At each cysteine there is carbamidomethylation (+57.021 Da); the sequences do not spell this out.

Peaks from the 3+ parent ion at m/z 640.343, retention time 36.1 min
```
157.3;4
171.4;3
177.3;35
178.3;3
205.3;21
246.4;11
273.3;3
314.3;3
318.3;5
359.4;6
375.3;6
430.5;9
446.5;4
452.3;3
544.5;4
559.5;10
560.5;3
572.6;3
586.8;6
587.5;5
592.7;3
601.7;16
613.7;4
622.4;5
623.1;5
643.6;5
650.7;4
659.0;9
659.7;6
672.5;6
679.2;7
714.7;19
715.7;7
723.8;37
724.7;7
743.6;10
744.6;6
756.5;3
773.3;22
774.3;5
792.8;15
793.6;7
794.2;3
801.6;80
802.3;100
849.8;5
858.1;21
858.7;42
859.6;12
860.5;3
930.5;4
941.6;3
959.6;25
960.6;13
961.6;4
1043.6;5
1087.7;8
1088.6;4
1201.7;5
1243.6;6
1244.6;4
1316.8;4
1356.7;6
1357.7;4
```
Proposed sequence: GFIGVEDNKTDAIEALVK [0.99]
Elemental formula: C85H139N21O29
Theoretical neutral mass: 1918.0048 Da
Share of listed intensity explained: 63%
Backbone bonds with an ion: 15 of 17
Neutral mass: 1918.007 Da
Marked peaks:
  246.4 y2
  359.4 y3
  430.5 y4
  559.5 y5
  672.5 y6
  743.6 y7
  858.7 y8
  959.6 y9
  1087.7 y10
  544.5 y10++
  1201.7 y11
  601.7 y11++
  1316.8 y12
  659.0 y12++
  723.8 y13++
  773.3 y14++
  801.6 y15++
  858.1 y16++
  205.3 b2
  318.3 b3
  375.3 b4
  941.6 y9-H2O
  714.7 y13-H2O++
  792.8 y15-H2O++
  1043.6 b10-H2O
  177.3 a2
  560.5 y5 isotope
  859.6 y8 isotope
  1088.6 y10 isotope

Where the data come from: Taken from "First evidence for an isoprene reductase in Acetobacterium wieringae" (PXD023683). Sample details: organism: enrichment culture (Acetobacterium wieringae and Comamonas sp.); material: cells; medium: H2/bicarbonate minimal medium; treatment: isoprene; time: 10 days. Protease used: trypsin. The mass spectrometer used was Orbitrap Fusion Lumos, with HCD as the fragmentation method. Fragment tolerance: 0.5 m/z.